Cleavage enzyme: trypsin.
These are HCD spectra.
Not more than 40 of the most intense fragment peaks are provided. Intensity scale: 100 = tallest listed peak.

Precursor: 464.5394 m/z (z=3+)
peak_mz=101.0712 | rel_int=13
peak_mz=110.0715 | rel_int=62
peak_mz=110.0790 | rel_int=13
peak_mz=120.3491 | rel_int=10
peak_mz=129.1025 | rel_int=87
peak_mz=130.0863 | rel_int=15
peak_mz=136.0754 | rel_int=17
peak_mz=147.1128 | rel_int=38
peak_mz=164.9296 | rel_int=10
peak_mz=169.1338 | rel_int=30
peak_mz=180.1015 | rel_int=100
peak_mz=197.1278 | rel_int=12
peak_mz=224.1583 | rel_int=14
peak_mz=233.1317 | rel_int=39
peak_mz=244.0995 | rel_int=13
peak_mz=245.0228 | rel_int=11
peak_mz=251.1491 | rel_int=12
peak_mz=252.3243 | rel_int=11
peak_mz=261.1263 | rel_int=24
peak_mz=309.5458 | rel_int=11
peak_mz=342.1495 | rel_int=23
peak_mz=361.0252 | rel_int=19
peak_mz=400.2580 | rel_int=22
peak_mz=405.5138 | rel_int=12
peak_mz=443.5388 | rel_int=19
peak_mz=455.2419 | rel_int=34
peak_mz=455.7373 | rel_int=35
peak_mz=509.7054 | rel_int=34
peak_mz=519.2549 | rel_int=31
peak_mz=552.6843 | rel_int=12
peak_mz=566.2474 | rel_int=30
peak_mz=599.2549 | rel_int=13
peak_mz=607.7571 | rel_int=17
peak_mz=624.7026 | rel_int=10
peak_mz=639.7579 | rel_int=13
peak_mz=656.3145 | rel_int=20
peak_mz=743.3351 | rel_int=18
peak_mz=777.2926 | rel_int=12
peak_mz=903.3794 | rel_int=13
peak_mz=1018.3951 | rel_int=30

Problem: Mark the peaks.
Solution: y1+ +K 147.1128, y5+ 519.2549, y6+ +H 656.3145, y7+ +S 743.3351, y8+ +C(+57.02) 903.3794, y9+ +D 1018.3951, y9++ 509.7054, y10++ +I 566.2474, y11++ +M(+15.99) 639.7579, b2+ +IM(+15.99) 261.1263, y1-H2O+ 129.1025, y1-NH3+ 130.0863, b2-CH4SO+ 197.1278, a2+ 233.1317, imm H 110.0715

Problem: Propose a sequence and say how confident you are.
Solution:
1. IM(+15.99)IDC(+57.02)SHGNSNK, firm

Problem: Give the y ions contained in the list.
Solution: y1, y5, y6, y7, y8, y9, y10 and y11.